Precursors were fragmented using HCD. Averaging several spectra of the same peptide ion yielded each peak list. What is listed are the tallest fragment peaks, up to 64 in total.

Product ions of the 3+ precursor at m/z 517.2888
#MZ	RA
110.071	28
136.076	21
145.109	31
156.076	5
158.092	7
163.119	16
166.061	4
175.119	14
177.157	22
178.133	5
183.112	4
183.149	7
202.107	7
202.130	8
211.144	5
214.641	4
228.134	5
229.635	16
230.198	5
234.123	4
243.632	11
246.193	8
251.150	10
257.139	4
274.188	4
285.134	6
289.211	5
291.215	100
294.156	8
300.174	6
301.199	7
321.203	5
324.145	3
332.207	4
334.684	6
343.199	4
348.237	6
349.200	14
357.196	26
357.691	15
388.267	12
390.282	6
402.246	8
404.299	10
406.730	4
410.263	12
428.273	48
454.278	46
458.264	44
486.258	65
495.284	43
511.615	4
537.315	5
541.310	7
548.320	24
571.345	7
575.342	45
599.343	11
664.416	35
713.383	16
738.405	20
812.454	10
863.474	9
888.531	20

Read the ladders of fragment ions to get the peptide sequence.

With a charge of 3+, the precursor at m/z 517.2888 amounts to 1548.845 Da as a neutral molecule.

y series, reading in from the C-terminus, initial value water plus a proton (19.018):
y1 291.215: +272.197 = K(+144.10)
y2 428.273: +137.058 = H
y3 575.342: +147.069 = F
y4 738.405: +163.063 = Y
Last y ion to whole peptide (MH+): 811.45 = residues left unassigned

b series read N-terminus first; origin at a proton (1.007):
b1 202.130: +201.123 = G with the terminal +144.10
b2 349.200: +147.070 = F
b3 486.258: +137.058 = H
b4 599.343: +113.085 = L/I
b5 713.383: +114.040 = N
b6 812.454: +99.071 = V

[+144.1021]-GFHLNVYFHK[+144.1021] matches; calculated mass 1548.845 Da. Caveat: nothing in these steps tells L from I.

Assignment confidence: very strong, 99%
Fragment annotation:
* 291.215 = y1
* 428.273 = y2
* 214.641 = y2(2+)
* 575.342 = y3
* 738.405 = y4
* 202.130 = b1
* 349.200 = b2
* 486.258 = b3
* 243.632 = b3(2+)
* 599.343 = b4
* 300.174 = b4(2+)
* 713.383 = b5
* 357.196 = b5(2+)
* 812.454 = b6
* 406.730 = b6(2+)
* 274.188 = y1-NH3
* 410.263 = y2-H2O
* 321.203 = a2
* 458.264 = a3
* 571.345 = a4
* 511.615 = prec-NH3(3+)
* 228.134 = int. LN
* 251.150 = int. HL
* 257.139 = int. FH-CO
* 285.134 = int. FH
* 110.071 = imm(H)
* 136.076 = imm(Y)
* 145.109 = tag ion